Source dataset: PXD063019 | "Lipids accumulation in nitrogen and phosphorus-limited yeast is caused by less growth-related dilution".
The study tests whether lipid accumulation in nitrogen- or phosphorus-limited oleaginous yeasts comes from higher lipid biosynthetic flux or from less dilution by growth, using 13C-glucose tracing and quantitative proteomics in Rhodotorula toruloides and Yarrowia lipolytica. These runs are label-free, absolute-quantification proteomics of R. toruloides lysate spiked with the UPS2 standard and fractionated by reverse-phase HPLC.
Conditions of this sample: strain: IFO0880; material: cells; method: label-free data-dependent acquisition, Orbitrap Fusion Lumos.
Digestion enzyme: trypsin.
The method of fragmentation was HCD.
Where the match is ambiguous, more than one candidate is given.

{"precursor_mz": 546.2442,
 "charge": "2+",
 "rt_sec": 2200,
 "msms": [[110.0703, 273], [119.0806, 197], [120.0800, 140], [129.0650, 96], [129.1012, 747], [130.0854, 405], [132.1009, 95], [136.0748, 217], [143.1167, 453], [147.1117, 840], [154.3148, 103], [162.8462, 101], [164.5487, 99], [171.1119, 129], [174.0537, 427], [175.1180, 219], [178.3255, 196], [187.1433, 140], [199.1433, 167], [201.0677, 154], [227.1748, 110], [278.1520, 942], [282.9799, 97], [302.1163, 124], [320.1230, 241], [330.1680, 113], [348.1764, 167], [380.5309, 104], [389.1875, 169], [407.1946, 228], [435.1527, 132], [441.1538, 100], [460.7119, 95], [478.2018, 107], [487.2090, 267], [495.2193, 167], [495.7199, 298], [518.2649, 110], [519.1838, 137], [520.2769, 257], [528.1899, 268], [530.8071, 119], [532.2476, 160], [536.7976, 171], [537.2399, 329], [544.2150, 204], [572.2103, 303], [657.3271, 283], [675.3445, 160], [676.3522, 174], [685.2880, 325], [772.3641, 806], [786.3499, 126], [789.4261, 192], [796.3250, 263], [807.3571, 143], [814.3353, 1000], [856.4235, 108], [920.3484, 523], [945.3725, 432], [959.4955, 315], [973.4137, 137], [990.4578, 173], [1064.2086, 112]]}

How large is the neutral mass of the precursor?
1090.474 Da, calculated as (m/z − 1.00728) × 2.

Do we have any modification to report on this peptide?
Yes, the peptide carries dioxidation on W2.

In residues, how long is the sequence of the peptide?
Residue count: 8.

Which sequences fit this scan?
TW(+31.99)DHLEMK
Est. probability: 0.90

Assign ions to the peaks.
b6 (814.3353), y2 (278.1520), y1 (147.1117), y6 (772.3641), y1-H2O (129.1012), b7 (945.3725), y1-NH3 (130.0854), precursor-H2O++ (537.2399), b5 (685.2880), b4 (572.2103), y7++ (495.7199), imm. H (110.0703), y7-NH3++ (487.2090), b6-H2O (796.3250), y4 (520.2769), b2 (320.1230), y3 (407.1946), a4 (544.2150), y3-H2O (389.1875), internal DHLE (495.2193), y7-NH3 (973.4137), b3 (435.1527), b2-H2O (302.1163)

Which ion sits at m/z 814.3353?
m/z 814.3353 is due to b6, that is, the first 6 residues (TWDHLE), charge 1+.

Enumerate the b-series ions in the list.
b2, b3, b4, b5, b6 and b7.

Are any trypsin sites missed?
No missed sites.